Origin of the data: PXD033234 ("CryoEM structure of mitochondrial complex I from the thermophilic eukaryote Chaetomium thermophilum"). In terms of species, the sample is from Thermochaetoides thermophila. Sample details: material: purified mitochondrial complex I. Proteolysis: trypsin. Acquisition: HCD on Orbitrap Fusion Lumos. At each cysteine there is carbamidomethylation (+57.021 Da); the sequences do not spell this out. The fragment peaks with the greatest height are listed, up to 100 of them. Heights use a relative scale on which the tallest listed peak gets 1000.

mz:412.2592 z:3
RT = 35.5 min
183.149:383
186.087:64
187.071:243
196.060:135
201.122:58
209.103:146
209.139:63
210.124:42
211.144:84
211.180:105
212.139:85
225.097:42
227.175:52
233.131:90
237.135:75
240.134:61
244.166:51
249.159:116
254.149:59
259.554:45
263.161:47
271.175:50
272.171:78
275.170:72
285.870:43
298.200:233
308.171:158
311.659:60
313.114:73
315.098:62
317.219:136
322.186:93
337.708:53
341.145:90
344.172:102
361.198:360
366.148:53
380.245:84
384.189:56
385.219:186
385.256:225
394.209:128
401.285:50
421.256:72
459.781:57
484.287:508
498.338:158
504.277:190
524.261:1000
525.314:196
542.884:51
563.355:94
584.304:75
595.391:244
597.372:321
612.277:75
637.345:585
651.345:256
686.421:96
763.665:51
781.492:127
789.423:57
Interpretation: RVLDLIAHVAK
Confidence: near certain, 99%
Theoretical neutral mass: 1233.7557 Da
Mass error: +0.0 ppm
Intensity explained: 17%
Cleavages seen: 5 of 10
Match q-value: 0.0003
Protein match: Glyceraldehyde-3-phosphate dehydrogenase (CTHT_0004880, G0RXZ8)
Protein positions: 322-332
Taxon: Chaetomium thermophilum
Neutral mass: 1233.756 Da
Residues whose order the peaks leave open: R1-D4, V9-K11
Matched peaks: 201.122: y2-NH3; 263.161: y5++; 317.219: y3; 459.781: b8++; 484.287: b4; 525.314: y5; 597.372: b5; 781.492: b7